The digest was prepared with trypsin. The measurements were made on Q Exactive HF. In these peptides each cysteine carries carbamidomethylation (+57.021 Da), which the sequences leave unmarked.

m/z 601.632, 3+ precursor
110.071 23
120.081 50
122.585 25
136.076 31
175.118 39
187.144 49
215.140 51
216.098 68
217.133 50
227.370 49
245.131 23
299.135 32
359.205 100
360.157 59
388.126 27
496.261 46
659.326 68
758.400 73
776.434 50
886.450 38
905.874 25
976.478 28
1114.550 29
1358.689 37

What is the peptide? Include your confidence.
TNTQPFDLQVYHPSR
Confidence: secure

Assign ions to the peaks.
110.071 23 Imm-H
120.081 50 Imm-F
122.585 25 n/a
136.076 31 Imm-Y
175.118 39 y(1)
187.144 49 n/a
215.140 51 n/a
216.098 68 b(2)
217.133 50 n/a
227.370 49 n/a
245.131 23 n/a
299.135 32 b(3)-H2O
359.205 100 y(3)
360.157 59 PFD internal
388.126 27 n/a
496.261 46 y(4)
659.326 68 y(5)
758.400 73 y(6)
776.434 50 n/a
886.450 38 y(7)
905.874 25 n/a
976.478 28 n/a
1114.550 29 y(9)
1358.689 37 y(11)

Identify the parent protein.
Prolow-density lipoprotein receptor-related protein 1 (LRP1, Q07954), residues 1518 to 1532.

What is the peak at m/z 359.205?
That peak, m/z 359.205, is y(3): the last 3 residues (PSR), charge 1+.